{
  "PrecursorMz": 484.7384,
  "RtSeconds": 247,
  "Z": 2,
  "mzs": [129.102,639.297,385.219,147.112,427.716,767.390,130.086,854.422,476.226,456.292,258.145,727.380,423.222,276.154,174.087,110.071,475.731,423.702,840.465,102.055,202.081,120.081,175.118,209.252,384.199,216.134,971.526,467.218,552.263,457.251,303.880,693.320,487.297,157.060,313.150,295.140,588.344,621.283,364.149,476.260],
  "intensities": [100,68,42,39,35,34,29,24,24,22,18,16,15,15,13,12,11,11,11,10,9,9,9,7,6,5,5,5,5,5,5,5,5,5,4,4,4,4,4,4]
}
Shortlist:
1. NSKSEFEK: 99%
Mods: none; Formula: C41H65N11O16; Precursor mass error: +1.2 ppm; Bonds covered: 7 of 7; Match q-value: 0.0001; Protein's organism: Homo sapiens; Neutral mass: 967.462 Da
Marked peaks: 147.11 is y1, 276.15 is y2, 423.22 is y3, 552.26 is y4, 639.30 is y5, 767.39 is y6, 384.20 is y6++, 854.42 is y7, 427.72 is y7++, 202.08 is b2, 693.32 is b6, 129.10 is y1-H2O, 130.09 is y1-NH3, 258.15 is y2-H2O, 621.28 is y5-H2O, 313.15 is b3-NH3, 174.09 is a2, 475.73 is p-H2O++, 476.23 is p-NH3++, 216.13 is int SK, 364.15 is int SEF, 102.06 is immonium E, 120.08 is immonium F

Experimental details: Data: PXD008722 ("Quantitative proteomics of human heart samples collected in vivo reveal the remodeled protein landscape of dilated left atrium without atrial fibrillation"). The sample comes from Homo sapiens. Experimental condition: material: right atrium biopsy; clinical group: mitral valve regurgitation; fraction: 4. Digestion: trypsin. Mass spectrometer Q Exactive, fragmentation HCD.